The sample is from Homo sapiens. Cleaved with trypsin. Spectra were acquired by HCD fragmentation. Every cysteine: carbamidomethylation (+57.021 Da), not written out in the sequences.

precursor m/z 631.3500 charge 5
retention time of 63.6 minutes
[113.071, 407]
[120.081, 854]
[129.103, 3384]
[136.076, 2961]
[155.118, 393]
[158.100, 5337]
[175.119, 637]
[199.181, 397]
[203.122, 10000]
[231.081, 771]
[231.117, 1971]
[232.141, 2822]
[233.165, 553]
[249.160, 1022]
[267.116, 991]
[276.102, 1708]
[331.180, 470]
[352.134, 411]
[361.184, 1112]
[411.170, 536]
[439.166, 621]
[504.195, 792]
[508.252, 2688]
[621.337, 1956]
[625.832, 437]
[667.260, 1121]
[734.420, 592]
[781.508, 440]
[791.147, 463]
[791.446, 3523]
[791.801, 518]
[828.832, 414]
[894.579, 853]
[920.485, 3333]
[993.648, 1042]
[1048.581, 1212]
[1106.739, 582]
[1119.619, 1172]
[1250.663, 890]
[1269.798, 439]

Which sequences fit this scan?
MVSGMYLGELVRLILVKMAKEGLLFEGR (fairly high)

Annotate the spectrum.
* 175.119 = y1 +R
* 232.141 = y2 +G
* 361.184 = y3 +E
* 508.252 = y4 +F
* 621.337 = y5 +L
* 734.420 = y6 +L
* 791.446 = y7 +G
* 920.485 = y8 +E
* 1048.581 = y9 +K
* 1119.619 = y10 +A
* 1250.663 = y11 +M
* 625.832 = y11^2
* 828.832 = y22^3
* 231.117 = b2 +MV
* 203.122 = a2
* 276.102 = int(SGM)
* 331.180 = int(KMA)
* 352.134 = int(GMY)
* 439.166 = int(SGMY)
* 120.081 = immonium F
* 136.076 = immonium Y

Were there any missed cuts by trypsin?
The chain stayed uncut after R12, K17 and K20, which makes 3.

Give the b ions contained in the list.
b2.

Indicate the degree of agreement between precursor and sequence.
From the calculated m/z, 631.3538, an error of -5.9 ppm follows.

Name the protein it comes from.
Hexokinase-1 (HK1, P19367), residues 296 to 323.